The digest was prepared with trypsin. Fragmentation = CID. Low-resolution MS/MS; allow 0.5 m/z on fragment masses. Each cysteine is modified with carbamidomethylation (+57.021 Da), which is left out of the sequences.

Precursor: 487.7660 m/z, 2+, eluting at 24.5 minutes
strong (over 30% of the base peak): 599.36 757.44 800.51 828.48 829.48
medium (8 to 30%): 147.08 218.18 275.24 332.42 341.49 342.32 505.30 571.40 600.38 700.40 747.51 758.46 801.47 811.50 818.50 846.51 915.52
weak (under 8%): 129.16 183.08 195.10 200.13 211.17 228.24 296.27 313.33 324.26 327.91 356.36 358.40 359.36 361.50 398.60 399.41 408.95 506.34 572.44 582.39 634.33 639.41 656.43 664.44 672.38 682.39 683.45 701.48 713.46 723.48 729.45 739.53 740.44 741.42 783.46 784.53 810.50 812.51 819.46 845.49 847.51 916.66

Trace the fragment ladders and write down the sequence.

In neutral form, the 2+ precursor at m/z 487.7660 has a mass of 973.517 Da.

Reading the y ions from the C-terminus, with water plus a proton (19.018) as the start:
y1 147.08: +128.06 = K/Q
y2 218.18: +71.10 = A
y3 275.24: +57.06 = G
y5 505.30: +230.06 = perhaps D + D, or E + T, or M + V (order unknown)
y6 634.33: +129.03 = E
y7 747.51: +113.18 = L/I
y8 818.50: +70.99 = A
Difference between MH+ and the last y ion: 156.02 = R

b series, read from the N-terminus, beginning at a proton (1.007):
b2 228.24: +227.23 = perhaps A + R, or K/Q + V, or L/I + N (order unknown)
b? 599.36: +371.12 = unidentified residues
b? 700.40: +101.04 = T
b? 757.44: +57.04 = G
b? 828.48: +71.04 = A
The whole peptide (MH+ - H2O) lies 128.03 above the last b ion, matching K/Q

The complement of y 505.30 lies 129.13 from b 599.36: E

It matches RALEETGAK, which is 973.519 Da by calculation. Telling L from I or K from Q takes more than these masses.

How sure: almost certain, 99%
Fragment ions:
| m/z | ion |
|---|---|
| 147.08 | y1 |
| 218.18 | y2 |
| 275.24 | y3 |
| 505.30 | y5 |
| 634.33 | y6 |
| 747.51 | y7 |
| 818.50 | y8 |
| 228.24 | b2 |
| 599.36 | b5 |
| 700.40 | b6 |
| 757.44 | b7 |
| 828.48 | b8 |
| 211.17 | b2-NH3 |
| 324.26 | b3-NH3 |
| 582.39 | b5-NH3 |
| 682.39 | b6-H2O |
| 740.44 | b7-NH3 |
| 810.50 | b8-H2O |
| 811.50 | b8-NH3 |
| 313.33 | a3 |
| 571.40 | a5 |
| 672.38 | a6 |
| 800.51 | a8 or y8-H2O |
| 506.34 | y5 M+1 |
| 600.38 | b5 M+1 |
| 701.48 | b6 M+1 |
| 758.46 | b7 M+1 |
| 812.51 | b8-NH3 M+1 |
| 819.46 | y8 M+1 |
| 829.48 | b8 M+1 |